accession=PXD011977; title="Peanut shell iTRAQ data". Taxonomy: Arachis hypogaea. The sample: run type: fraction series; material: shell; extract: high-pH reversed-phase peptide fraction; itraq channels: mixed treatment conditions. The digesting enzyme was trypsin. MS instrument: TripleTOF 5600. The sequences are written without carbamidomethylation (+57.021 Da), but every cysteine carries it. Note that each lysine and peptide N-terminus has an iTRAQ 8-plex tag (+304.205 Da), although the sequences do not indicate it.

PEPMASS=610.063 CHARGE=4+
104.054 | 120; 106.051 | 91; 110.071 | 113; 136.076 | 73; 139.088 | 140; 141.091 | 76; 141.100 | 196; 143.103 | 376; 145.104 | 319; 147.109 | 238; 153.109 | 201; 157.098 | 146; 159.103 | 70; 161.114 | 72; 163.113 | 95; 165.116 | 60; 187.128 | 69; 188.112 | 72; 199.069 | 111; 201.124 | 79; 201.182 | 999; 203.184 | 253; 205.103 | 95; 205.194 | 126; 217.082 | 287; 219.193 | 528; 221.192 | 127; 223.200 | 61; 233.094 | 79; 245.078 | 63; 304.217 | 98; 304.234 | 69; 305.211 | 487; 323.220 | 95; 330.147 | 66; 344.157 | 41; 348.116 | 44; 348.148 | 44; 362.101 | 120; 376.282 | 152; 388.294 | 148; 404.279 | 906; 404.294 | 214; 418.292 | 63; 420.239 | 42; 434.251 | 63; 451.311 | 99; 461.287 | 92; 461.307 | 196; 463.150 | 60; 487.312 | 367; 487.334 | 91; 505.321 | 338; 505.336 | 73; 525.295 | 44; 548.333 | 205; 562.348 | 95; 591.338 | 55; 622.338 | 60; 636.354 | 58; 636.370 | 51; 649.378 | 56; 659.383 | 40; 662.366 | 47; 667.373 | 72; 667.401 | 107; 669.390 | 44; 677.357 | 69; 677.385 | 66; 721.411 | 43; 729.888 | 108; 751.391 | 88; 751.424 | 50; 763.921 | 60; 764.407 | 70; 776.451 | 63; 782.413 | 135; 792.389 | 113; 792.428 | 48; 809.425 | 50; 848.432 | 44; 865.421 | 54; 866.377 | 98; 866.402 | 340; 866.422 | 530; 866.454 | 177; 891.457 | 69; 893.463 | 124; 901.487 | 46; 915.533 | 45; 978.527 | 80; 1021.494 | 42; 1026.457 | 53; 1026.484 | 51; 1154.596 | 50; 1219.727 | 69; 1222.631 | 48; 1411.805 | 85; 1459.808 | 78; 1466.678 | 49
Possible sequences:
  VTMDDIKDEDKES (0.99)
Modifications: only the fixed ones
Molecular formula: C82[13C]21H173N24[15N]3O37S
Backbone bonds with an ion: 11 of 12
Source protein: 50S ribosomal protein (Ahy_A09g041542, A0A445BD27)
Location: 204-216
Protein's organism: Arachis hypogaea
Neutral mass: 2436.223 Da
Stretches of unproven order: K11-E12
Peak identities: 106.051 [y1], 667.401 [y3], 782.413 [y4], 1026.484 [y6], 729.888 [y7^2+], 404.279 [b1], 505.336 [b2], 636.370 [b3], 751.391 [b4], 866.422 [b5], 1411.805 [b7], 763.921 [b8^2+], 217.082 [y2-H2O], 649.378 [y3-H2O], 764.407 [y4-H2O], 893.463 [y5-H2O], 487.312 [b2-H2O], 376.282 [a1], 362.101 [int MDD], 463.150 [int TMDD], 104.054 [immonium M], 305.211 [intact tag]